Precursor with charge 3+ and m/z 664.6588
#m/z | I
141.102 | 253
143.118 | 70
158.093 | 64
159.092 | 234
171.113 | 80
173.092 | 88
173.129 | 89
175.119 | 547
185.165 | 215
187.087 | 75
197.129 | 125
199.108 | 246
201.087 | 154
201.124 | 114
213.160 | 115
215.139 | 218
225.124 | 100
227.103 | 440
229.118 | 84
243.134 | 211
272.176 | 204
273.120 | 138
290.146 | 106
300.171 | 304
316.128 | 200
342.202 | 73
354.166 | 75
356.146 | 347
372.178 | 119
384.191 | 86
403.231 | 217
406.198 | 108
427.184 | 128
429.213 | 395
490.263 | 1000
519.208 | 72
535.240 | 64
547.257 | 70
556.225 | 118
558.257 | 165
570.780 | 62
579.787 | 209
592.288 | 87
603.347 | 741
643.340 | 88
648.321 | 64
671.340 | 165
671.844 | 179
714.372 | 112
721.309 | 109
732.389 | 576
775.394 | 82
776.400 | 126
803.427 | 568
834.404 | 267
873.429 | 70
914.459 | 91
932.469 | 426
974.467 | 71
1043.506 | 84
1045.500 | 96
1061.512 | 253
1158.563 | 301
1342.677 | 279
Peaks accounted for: 175.119: y1 +R, 290.146: y2 +D, 403.231: y3 +L, 490.263: y4 +S, 603.347: y5 +I, 732.389: y6 +E, 803.427: y7 +A, 932.469: y8 +E, 1061.512: y9 +E, 1158.563: y10 +P, 579.787: y10^2+, 300.171: b2 +IW, 429.213: b3 +E, 671.340: b5 +LE, 834.404: b6 +Y, 158.093: y1-NH3, 273.120: y2-NH3, 714.372: y6-H2O, 914.459: y8-H2O, 1043.506: y9-H2O, 570.780: y10-H2O^2+, 272.176: a2, 173.092: internal EA-CO, 173.129: internal IS-CO, 199.108: internal PE-CO, 201.087: internal EA, 201.124: internal IS, 215.139: internal EL-CO, 225.124: internal EL-H2O, 227.103: internal PE, 229.118: internal LD, 243.134: internal EL, 316.128: internal WE, 354.166: internal ELE-H2O, 356.146: internal PEE, 372.178: internal ELE, 406.198: internal LEY, 427.184: internal PEEA, 519.208: internal EYPE, 535.240: internal ELEY, 556.225: internal PEEAE, 558.257: internal WELE, 159.092: immonium W
Match: IWELEYPEEAEISLDR
P(correct): 99%
PTMs: none; Monoisotopic mass: 1990.9524 Da; Error: +1.1 ppm; Intensity explained: 81%; Cleavages seen: 13 of 15; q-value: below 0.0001; Residues the ladder does not order: I1-W2, L4-E5

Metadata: Digestion was done with trypsin. Ions fragmented via HCD.